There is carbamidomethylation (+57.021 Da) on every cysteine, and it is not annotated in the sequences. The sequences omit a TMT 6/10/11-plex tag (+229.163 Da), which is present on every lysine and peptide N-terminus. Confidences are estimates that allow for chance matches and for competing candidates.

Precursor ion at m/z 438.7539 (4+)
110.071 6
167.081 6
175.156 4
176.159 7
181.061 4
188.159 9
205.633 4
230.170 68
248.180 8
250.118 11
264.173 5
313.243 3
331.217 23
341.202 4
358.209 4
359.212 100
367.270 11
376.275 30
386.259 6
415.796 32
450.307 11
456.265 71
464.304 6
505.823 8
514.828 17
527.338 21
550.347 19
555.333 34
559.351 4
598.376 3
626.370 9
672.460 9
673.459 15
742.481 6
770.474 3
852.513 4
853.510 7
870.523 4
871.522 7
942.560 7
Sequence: EPVAES[Phospho]PKK, confident, 99%
Mods: phosphorylation on S6
Molecular formula: C67[13C]12H134N14[15N]3O24P
Theoretical neutral mass: 1750.9839 Da
Cleavages seen: 7 of 8
Source protein: Leukocyte receptor cluster member 8 (LENG8, Q96PV6)
Location: 346-354
Peak identities: 230.170 intact tag | 331.217 a1 | 359.212 b1 | 367.270 y2(2+) | 376.275 y1 | 415.796 y3(2+) | 450.307 y4-98(2+) | 456.265 b2 | 514.828 y5-98(2+) | 527.338 a3 | 550.347 y6-98(2+) | 555.333 b3 | 598.376 a4 | 626.370 b4

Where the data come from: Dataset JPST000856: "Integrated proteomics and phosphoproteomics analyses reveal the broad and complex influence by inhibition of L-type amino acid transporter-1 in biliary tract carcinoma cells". Species of origin: Homo sapiens. Cleaved with trypsin. Run on Q Exactive.